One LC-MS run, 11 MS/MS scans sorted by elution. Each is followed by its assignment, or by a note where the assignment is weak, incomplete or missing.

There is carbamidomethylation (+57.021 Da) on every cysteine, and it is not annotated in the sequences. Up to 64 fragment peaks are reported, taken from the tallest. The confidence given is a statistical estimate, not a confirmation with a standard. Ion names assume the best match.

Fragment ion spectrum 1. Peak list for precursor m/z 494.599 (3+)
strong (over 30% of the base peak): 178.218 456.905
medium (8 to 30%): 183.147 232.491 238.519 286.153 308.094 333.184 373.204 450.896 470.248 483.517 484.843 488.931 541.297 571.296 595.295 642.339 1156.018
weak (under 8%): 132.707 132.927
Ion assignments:
333.184,y3 +SAR
470.248,y4 +H
571.296,y5 +T
286.153,y5^2
642.339,y6 +A
456.905,y12^3
183.147,a2
488.931,precursor-NH3^3
Peptide matches:
- LPK(+114.04)NVSSATHSAR	0.90

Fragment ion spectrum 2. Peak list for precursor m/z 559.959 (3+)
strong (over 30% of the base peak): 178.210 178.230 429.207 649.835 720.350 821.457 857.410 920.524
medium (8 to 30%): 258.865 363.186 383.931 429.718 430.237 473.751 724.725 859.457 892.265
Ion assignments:
720.350,y7
857.410,y8 +H
429.207,y8^2
649.835,y13^2
821.457,b7
Peptide matches:
- K(+114.04)HGATLVHCAAGVSR	0.60

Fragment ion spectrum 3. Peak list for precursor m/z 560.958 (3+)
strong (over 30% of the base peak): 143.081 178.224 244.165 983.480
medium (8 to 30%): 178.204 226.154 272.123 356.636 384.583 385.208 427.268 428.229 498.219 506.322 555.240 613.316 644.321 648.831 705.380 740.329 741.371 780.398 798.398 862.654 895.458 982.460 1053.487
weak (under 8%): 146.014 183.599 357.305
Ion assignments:
244.165,y2 +PK
644.321,y6
741.371,y7 +P
798.398,y8 +G
983.480,y10 +GQ
613.316,y11^2 +K(+114.04)
648.831,y12^2 +A
705.380,y13^2 +L
143.081,b2 +AA
272.123,b3 +E
385.208,b4 +L
226.154,y2-H2O
780.398,y8-H2O
427.268,LAK(+114.04) internal
498.219,PGEVD internal
Peptide matches:
- AAELAK(+114.04)GQGPGEVDPK	0.99

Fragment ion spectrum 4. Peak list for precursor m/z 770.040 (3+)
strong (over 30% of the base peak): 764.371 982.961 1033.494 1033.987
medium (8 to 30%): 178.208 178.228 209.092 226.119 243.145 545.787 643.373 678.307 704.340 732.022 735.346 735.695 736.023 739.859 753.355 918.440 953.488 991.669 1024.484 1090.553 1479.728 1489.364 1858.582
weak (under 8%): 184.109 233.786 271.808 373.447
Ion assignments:
953.488,y7
1090.553,y8 +H
545.787,y8^2
704.340,y11^2 +TSE
739.859,y12^2 +A
918.440,y15^2 +DLE
982.961,y16^2 +E
1033.494,y17^2 +T
732.022,y18^3 +K
243.145,b2 +NK
678.307,b12^2
1024.484,y17-H2O^2
226.119,b2-NH3
764.371,precursor-NH3^3
Peptide matches:
- NKTEDLEATSEHFK(+114.04)TTSQK	0.55
- NKTEDLEATSEHFKTTSQK(+114.04)	0.35
Same sequence; the site is what is uncertain.

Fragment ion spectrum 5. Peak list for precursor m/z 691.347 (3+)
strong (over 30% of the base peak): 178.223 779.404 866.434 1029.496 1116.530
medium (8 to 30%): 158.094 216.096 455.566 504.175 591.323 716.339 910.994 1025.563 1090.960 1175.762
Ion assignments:
591.323,y4
779.404,y6 +TS
866.434,y7 +S
1029.496,y8 +Y
1116.530,y9 +S
158.094,y1-NH3
216.096,SQ internal
Peptide matches:
- EALNSLSQLSYSTSSSK(+114.04)R	0.90

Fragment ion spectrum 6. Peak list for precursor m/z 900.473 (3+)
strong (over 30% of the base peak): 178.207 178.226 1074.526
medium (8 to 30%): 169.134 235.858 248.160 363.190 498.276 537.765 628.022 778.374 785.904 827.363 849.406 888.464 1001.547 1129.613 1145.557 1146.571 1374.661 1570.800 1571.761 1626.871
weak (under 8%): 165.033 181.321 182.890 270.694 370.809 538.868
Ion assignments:
248.160,y2 +TK
363.190,y3 +D
778.374,y7
849.406,y8 +A
1074.526,y10 +PQ
537.765,y10^2
1145.557,y11 +A
1374.661,y13 +TQ
1570.800,y15 +PV
785.904,y15^2
888.464,b8
1001.547,b9 +I
1129.613,b10 +Q
Peptide matches:
- LK(+114.04)TVTSGSIQPVTQAPQAGQMVDTK	0.90

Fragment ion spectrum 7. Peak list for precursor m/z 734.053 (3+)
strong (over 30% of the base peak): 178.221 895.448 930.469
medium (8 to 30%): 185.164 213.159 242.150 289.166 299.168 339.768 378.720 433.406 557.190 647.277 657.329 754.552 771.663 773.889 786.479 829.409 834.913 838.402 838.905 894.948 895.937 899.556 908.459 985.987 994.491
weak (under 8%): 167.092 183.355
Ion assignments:
289.166,y3 +GGR
647.277,y6 +DQD
773.889,y13^2
838.402,y14^2 +E
894.948,y15^2 +L
930.469,y16^2 +A
994.491,y17^2 +Q
213.159,b2 +VL
829.409,y14-H2O^2
985.987,y17-NH3^2
185.164,a2
242.150,LQ internal
838.905,y14^2 M+1
895.448,y15^2 M+1
Peptide matches:
- VLQALEGLK(+114.04)MVEKDQDGGR	0.50
- VLQALEGLKMVEK(+114.04)DQDGGR	0.35
Same sequence; the site is what is uncertain.

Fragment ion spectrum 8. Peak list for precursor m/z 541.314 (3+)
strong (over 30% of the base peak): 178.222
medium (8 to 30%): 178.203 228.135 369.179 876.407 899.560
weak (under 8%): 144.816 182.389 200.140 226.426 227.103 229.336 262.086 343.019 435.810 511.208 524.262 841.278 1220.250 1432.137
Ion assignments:
899.560,y7
511.208,b5
Peptide matches:
- (-17.03)-QADVNLVNAK(+114.04)LLVK	0.30
- (-17.03)-QADVNLVNAKLLVK(+114.04)	0.30
Same sequence; the site is what is uncertain.

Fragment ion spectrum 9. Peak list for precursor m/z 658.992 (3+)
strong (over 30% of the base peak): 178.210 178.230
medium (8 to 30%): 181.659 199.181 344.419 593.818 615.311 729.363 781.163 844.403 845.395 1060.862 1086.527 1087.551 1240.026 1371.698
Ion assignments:
729.363,y5
844.403,y6 +D
1086.527,y7 +K(+114.04)
1371.698,y10 +SVV
Peptide matches:
- AVCCLSVVK(+114.04)DYMLFR	0.90

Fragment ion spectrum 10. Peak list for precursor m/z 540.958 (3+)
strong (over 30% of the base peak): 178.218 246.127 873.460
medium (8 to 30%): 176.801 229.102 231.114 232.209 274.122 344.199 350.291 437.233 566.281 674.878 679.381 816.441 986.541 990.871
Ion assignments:
679.381,y5
816.441,y6 +H
873.460,y7 +G
437.233,y7^2
986.541,y8 +L
274.122,b2 +CL
246.127,a2
Peptide matches:
- CLFTLLGHLDYIR	0.90

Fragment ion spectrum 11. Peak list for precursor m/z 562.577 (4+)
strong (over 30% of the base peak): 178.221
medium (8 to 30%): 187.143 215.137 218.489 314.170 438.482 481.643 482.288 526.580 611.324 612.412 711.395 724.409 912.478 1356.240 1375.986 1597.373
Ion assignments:
482.288,y4
611.324,y5 +E
724.409,y6 +L
612.412,b6
314.170,LEA internal
Peptide matches:
- KALSVLK(+114.04)EQLEAVLEGHLR	0.50
- K(+114.04)ALSVLKEQLEAVLEGHLR	0.05
Same sequence; the site is what is uncertain.

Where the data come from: This one is from Homo sapiens. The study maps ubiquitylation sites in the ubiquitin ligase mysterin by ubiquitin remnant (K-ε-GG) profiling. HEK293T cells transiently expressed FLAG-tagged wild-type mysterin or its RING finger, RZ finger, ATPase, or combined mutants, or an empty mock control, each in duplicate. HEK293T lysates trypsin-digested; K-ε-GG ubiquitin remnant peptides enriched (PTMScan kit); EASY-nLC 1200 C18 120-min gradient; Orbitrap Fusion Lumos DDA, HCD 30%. Conditions of this sample: strain: HEK293T; material: cells; extract: K-ε-GG ubiquitin remnant peptide enrichment. The digest was prepared with trypsin. Which instrument and fragmentation? Orbitrap Fusion Lumos and HCD.